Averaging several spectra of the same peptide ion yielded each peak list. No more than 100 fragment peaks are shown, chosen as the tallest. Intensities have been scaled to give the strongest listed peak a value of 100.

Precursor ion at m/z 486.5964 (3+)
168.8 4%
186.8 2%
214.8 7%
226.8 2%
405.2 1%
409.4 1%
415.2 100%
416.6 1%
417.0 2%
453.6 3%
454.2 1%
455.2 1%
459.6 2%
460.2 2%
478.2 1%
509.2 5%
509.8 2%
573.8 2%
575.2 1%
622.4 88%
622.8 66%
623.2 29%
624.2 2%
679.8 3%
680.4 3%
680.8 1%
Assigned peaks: 622.4 [y10 2+], 415.2 [y10 3+], 679.8 [y11 2+]
Candidate sequences:
1. VDPEVLRPQYNK [confident]
Modified residues: none | Calculated mass: 1456.7674 Da | Matched intensity: 58% | Bonds covered: 2 of 11 | Order not shown by the fragments: P3-K12

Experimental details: This sample is of Danio rerio origin. Peptide fragmentation: CID. Low-resolution MS/MS; allow 0.5 m/z on fragment masses.